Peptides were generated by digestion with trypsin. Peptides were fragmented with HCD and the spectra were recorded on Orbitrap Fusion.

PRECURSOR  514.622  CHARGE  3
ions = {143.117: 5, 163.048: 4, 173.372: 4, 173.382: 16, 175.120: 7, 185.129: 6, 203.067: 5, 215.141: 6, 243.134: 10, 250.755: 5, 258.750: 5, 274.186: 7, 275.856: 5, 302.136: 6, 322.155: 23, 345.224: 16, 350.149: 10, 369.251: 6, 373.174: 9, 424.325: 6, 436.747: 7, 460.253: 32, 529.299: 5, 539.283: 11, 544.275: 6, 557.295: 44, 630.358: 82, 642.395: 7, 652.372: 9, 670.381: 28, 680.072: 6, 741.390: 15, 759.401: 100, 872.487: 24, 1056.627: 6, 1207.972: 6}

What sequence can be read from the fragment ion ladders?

The precursor at m/z 514.622, charge 3+, has a neutral mass of 1540.844 Da.

Series: y; read from: C-terminus; start: water plus a proton (19.018):
y1 175.120: +156.102 = R
y2 274.186: +99.066 = V
y3 345.224: +71.038 = A
y4 460.253: +115.029 = D
y6 630.358: +170.105 = perhaps A + V, or G + L/I (order unknown)
y7 759.401: +129.043 = E
y8 872.487: +113.086 = L/I
Delta mass, final y ion to intact peptide (MH+): 669.36 = a stretch of undetermined residues

b ladder, read from the N-terminal end, beginning with a proton (1.007):
b2 203.067: +202.060 = perhaps A + M, or D + S (order unknown)
b3 302.136: +99.069 = V
b4 373.174: +71.038 = A
b6 557.295: +184.121 = perhaps A + L/I (order unknown)
b7 670.381: +113.086 = L/I

What the steps support is {202.060}VA{184.121}LLE{170.105}DAVR; they leave the rest open. L = Leu or Ile.

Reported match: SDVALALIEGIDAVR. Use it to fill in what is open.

202.060 Da is SD, whose residues add up to 202.059.
184.121 Da is LA, whose residues add up to 184.121.
170.105 Da is GI, whose residues add up to 170.106.
The whole peptide comes to 1540.846 Da, against 1540.844 measured.

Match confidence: 99%
Fragment assignments:
y1: 175.120
y2: 274.186
y3: 345.224
y4: 460.253
y6: 630.358
y7: 759.401
y8: 872.487
y8²⁺: 436.747
b2: 203.067
b3: 302.136
b4: 373.174
b6: 557.295
b7: 670.381
y7-H2O: 741.390
b6-H2O: 539.283
b7-H2O: 652.372
a6: 529.299
int. AL: 185.129
int. IE-CO: 215.141
int. IE: 243.134
int. ALAL: 369.251